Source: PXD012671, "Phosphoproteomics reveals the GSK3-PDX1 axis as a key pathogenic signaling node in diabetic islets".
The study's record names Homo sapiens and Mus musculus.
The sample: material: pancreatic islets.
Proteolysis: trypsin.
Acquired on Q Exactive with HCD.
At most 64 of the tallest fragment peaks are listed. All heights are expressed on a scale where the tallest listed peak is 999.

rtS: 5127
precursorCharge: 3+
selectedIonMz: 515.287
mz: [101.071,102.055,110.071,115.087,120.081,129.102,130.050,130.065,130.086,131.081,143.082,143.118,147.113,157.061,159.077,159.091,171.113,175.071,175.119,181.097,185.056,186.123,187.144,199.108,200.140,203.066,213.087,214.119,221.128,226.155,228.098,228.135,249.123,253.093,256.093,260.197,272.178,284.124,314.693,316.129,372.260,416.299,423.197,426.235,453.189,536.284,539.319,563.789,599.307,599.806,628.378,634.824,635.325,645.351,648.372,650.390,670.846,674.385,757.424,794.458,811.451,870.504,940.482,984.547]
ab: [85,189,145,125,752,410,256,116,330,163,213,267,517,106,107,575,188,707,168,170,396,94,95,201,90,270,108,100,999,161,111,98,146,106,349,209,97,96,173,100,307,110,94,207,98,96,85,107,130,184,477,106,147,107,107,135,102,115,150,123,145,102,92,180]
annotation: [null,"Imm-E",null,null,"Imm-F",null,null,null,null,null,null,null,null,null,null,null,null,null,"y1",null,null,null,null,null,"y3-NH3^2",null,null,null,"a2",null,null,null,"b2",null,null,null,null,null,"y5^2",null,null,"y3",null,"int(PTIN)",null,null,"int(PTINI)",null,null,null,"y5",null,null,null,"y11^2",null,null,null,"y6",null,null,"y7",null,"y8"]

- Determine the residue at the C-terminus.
  That is arginine (R).

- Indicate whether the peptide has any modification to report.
  The answer is no.

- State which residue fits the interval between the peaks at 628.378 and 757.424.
  The match is glutamate (E): gap 129.046, residue mass 129.043.

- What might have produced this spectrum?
  TFPTINIEPDIKR (confident, 99%)

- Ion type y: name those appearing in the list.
  y1, y3, y5, y6, y7, y8 and y11.

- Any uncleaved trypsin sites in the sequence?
  1: after K12.